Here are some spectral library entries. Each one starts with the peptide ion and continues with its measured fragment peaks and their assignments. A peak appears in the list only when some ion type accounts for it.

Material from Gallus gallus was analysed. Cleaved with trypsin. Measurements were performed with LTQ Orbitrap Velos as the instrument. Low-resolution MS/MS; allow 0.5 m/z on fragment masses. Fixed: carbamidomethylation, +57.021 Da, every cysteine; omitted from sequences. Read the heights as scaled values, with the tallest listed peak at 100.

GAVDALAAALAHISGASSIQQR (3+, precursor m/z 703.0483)
* 431.4 (25) <y3>
* 432.6 (10) <y3 M+1>
* 531.4 (27) <b12++>
* 544.3 (40) <y4>
* 627.7 (37) <y12++ or y19+++>
* 631.5 (100) <b14++ or y5>
* 650.9 (46) <b15-H2O++>
* 718.5 (53) <y6>
* 719.9 (43) <y14++>
* 755.6 (83) <y15++>
* 773.6 (59) <b18-H2O++>
* 790.8 (69) <y16++>
* 830.2 (58) <b19-H2O++>
* 847.6 (43) <y17++>
* 924.6 (27) <b11>
* 933.5 (27) <y9>
* 940.8 (53) <y19++>
Probability: 99%